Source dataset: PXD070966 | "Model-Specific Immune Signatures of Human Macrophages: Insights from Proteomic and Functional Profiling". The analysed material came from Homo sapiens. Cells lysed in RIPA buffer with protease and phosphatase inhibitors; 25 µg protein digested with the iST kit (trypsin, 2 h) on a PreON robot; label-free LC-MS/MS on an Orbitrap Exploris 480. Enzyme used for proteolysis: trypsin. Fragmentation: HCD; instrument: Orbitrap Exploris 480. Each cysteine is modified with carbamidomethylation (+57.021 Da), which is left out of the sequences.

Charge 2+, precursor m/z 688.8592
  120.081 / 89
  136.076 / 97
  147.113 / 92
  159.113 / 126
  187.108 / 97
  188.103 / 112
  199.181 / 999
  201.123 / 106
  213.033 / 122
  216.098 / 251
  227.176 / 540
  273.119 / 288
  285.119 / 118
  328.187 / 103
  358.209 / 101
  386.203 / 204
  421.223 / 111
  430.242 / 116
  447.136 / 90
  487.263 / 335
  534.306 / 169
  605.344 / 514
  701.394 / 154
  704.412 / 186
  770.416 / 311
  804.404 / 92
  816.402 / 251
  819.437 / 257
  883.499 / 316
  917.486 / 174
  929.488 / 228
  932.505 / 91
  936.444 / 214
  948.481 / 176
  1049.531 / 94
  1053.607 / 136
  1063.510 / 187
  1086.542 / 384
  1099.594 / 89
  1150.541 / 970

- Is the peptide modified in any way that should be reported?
  Yes. On the peptide: oxidation on M10.

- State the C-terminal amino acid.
  R, arginine.

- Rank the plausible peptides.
  LLSDEDVALM(+15.99)VR
Match confidence: 99%

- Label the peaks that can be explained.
  199.181 is a2, 201.123 is int LS, 227.176 is b2, 421.223 is y3, 447.136 is int SDED, 534.306 is y4, 605.344 is y5, 704.412 is y6, 819.437 is y7, 948.481 is y8, 1063.510 is y9, 1086.542 is y10-CH4SO, 1150.541 is y10

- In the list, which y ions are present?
  y3, y4, y5, y6, y7, y8, y9 and y10.